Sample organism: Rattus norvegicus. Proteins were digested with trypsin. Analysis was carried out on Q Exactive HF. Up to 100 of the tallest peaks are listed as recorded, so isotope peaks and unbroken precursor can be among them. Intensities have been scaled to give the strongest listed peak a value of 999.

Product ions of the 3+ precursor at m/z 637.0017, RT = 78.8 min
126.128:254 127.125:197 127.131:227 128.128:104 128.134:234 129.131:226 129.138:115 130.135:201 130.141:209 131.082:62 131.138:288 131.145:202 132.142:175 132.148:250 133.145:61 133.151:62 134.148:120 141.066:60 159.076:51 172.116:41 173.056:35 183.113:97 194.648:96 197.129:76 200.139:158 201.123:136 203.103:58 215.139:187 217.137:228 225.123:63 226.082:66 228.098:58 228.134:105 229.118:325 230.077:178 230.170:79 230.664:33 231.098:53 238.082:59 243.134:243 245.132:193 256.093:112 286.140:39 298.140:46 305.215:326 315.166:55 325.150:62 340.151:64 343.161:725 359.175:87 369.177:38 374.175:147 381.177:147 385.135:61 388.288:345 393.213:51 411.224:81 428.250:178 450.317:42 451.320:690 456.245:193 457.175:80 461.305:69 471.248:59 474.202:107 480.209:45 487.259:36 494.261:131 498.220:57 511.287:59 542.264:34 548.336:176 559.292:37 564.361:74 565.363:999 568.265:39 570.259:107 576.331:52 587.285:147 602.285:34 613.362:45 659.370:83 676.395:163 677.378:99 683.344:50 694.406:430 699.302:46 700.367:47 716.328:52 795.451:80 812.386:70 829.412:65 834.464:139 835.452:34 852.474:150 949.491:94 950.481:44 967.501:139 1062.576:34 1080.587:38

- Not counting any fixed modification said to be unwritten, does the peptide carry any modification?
  Yes, report a TMTpro tag on K14.

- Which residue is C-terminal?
  K, lysine.

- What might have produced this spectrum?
  LDNLMLELDGTENK[TMTpro], 99%

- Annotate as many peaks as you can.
  reporter ion 126.13
reporter ion 127.13
reporter ion 127.13
reporter ion 128.13
reporter ion 128.13
reporter ion 129.13
reporter ion 129.14
reporter ion 130.14
reporter ion 130.14
int. GT-CO 131.08
reporter ion 131.14
reporter ion 131.15
reporter ion 132.14
reporter ion 132.15
reporter ion 133.15
reporter ion 133.15
reporter ion 134.15
int. GT-H2O 141.07
int. GT 159.08
int. DG 173.06
int. NL-CO 200.14
a_2 201.12
int. TE-CO 203.10
int. LE-CO 215.14
int. LM-CO 217.14
int. LE-H2O 225.12
int. NL 228.13
b_2 229.12
int. DN 230.08
int. TE 231.10
int. LE 243.13
int. LM 245.13
int. LDG 286.14
intact tag 305.22
a_3 315.17
b_3-H2O 325.15
b_3 343.16
int. NLM 359.18
int. MLE 374.18
a_4 428.25
y_1 451.32
b_4 456.25
int. LELD 471.25
int. DNLM 474.20
int. LMLE 487.26
y_2-NH3 548.34
a_5 559.29
y_2 565.36
b_5-NH3 570.26
b_5 587.29
y_3-H2O 676.40
y_3-NH3 677.38
b_6-NH3 683.34
y_3 694.41
b_6 700.37
y_4 795.45
b_7-NH3 812.39
b_7 829.41
y_5-H2O 834.46
y_5-NH3 835.45
y_5 852.47
y_6-H2O 949.49
y_6-NH3 950.48
y_6 967.50
y_7-H2O 1062.58
y_7 1080.59